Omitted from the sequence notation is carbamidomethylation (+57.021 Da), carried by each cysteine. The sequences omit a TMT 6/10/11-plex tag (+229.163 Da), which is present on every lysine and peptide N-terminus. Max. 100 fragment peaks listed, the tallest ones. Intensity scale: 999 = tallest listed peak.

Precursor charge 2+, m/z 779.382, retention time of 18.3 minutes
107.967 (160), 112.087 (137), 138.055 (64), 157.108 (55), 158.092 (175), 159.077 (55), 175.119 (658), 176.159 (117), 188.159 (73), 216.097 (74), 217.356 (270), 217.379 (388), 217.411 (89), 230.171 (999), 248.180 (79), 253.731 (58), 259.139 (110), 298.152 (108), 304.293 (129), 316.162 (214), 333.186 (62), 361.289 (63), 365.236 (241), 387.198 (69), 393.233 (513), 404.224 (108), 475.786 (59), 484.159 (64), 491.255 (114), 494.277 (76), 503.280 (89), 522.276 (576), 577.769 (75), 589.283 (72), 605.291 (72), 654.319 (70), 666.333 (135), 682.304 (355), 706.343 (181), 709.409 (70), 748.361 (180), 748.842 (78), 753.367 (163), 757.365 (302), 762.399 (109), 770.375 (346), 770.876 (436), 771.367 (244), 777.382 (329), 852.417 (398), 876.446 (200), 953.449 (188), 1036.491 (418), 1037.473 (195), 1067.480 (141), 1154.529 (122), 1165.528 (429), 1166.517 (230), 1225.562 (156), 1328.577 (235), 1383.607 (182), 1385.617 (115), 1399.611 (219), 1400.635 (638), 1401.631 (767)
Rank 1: YECVATNSAGTR
Certainty: 99%
Also possible: -
Modifications: only the fixed ones
Chemical formula: C61[13C]4H105N18[15N]O23S
Theoretical neutral mass: 1556.7456 Da
Matched intensity: 57%
Neutral mass: 1556.749 Da
Order not fixed by the main ion series: G10-T11
Labelled peaks: 112.087 imm. R-NH3; 157.108 y1-H2O; 158.092 y1-NH3; 159.077 int. SA; 175.119 y1; 216.097 int. TN; 230.171 tag ion; 259.139 y2-NH3; 316.162 y3-NH3; 333.186 y3; 365.236 a1; 387.198 y4-NH3; 393.233 b1; 404.224 y4; 491.255 y5; 494.277 a2; 522.276 b2; 605.291 y6; 654.319 a3; 682.304 b3; 706.343 y7; 770.375 precursor-H2O++; 770.876 precursor-NH3++; 777.382 y8; 852.417 b5; 876.446 y9; 953.449 b6; 1036.491 y10; 1154.529 b8; 1165.528 y11; 1225.562 b9

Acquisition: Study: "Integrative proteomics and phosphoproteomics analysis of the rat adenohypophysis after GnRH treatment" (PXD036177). The biological source of the sample is Rattus norvegicus. Recorded for this sample: material: adenohypophysis; multiplexed conditions: negative control and GnRH (gonadorelin) treated. enzyme=trypsin. Acquired on Q Exactive HF with HCD.